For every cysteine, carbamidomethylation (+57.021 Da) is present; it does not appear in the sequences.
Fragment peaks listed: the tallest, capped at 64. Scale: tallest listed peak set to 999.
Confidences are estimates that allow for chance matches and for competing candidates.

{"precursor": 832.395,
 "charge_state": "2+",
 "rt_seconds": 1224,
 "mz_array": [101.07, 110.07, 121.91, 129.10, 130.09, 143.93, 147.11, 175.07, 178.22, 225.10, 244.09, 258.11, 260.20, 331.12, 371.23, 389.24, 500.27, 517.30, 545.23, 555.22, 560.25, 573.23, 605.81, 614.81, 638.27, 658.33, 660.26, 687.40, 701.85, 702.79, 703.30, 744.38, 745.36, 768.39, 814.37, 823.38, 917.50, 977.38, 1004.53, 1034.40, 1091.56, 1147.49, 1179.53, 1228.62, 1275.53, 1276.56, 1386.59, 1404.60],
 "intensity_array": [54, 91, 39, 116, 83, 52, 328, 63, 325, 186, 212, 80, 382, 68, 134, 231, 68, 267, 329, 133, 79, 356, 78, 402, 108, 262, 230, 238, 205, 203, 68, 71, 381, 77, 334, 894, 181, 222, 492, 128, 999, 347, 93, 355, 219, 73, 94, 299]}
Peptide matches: {"SSSSSHSSTEGLQELK": "99%"}
Matched intensity: 90%; Cleavages seen: 13 of 15; Neutral mass: 1662.775 Da
Fragment matches: 1091.56 = y10; 823.38 = precursor-H2O^2; 1004.53 = y9; 614.81 = y11^2; 260.20 = y2; 745.36 = y14^2; 573.23 = b6; 1228.62 = y11; 1147.49 = b12; 545.23 = a6; 147.11 = y1; 1404.60 = b14; 517.30 = y4; 658.33 = y12^2; 687.40 = y6; 389.24 = y3; 660.26 = b7; 977.38 = b10; 1275.53 = b13; 244.09 = b3-H2O; 701.85 = y13^2; 702.79 = b14^2; 225.10 = int(SH); 917.50 = y8; 371.23 = y3-H2O; 555.22 = b6-H2O; 1034.40 = b11; 129.10 = y1-H2O; 638.27 = b13^2; 1386.59 = b14-H2O; 110.07 = immonium H; 130.09 = y1-NH3; 258.11 = int(QE); 605.81 = y11-H2O^2; 1276.56 = b13+i; 331.12 = b4-H2O; 500.27 = y4-NH3; 703.30 = b14^2+i; 175.07 = b2; 101.07 = immonium Q

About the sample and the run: Synthetic tryptic peptides representing human proteins were made in pools of about 1,000 peptides and measured by LC-MS/MS. Runs differ by peptide pool and by fragmentation method (HCD, CID, ETD, EThCD), to build a spectral library for deep-learning spectrum prediction. Conditions of this sample: run type: standard; material: synthetic tryptic peptide pool. Spectra were acquired by HCD fragmentation; the instrument was Orbitrap Fusion ETD. No biological sample was used; the peptides were synthesised.